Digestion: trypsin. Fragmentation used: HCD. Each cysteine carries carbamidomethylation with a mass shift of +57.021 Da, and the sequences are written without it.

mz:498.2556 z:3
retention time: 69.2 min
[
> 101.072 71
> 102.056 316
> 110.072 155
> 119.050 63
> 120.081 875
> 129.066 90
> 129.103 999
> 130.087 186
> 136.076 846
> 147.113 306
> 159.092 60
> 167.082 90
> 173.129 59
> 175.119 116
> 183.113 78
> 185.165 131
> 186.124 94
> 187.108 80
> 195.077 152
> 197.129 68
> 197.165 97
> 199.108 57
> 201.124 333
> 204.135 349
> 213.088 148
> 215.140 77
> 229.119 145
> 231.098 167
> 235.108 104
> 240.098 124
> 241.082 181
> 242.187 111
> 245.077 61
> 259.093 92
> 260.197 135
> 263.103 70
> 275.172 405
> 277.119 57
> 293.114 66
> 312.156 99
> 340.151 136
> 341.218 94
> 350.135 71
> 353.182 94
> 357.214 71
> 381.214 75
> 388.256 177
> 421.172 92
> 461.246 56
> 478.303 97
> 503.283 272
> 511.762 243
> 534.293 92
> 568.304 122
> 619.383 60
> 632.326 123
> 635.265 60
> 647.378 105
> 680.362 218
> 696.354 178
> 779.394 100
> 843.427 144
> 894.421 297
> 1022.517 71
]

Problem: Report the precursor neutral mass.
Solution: The expression (m/z − 1.00728) × 3 evaluates to 1491.745 Da.

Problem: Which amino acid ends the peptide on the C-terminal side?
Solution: K = lysine.

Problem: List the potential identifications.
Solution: EEVLKDFEDLAGK
Match probability: 0.99

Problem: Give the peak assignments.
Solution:
internal AG-CO 101.07
a1 102.06
immonium F 120.08
internal AG 129.07
y1-H2O 129.10
y1-NH3 130.09
y1 147.11
y2-H2O 186.12
y2-NH3 187.11
internal EV-CO 201.12
y2 204.14
internal EV 229.12
a2 231.10
internal DF-CO 235.11
b2-H2O 241.08
internal LK 242.19
internal ED 245.08
b2 259.09
internal DF 263.10
y3 275.17
internal FE 277.12
b3-H2O 340.15
internal LKD 357.21
y4 388.26
y5 503.28
y9^2+ 511.76
y10^2+ 568.30
y6 632.33
b6-H2O 696.35
y7 779.39
b7-H2O 843.43
y8 894.42
y9 1022.52

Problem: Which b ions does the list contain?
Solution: b2.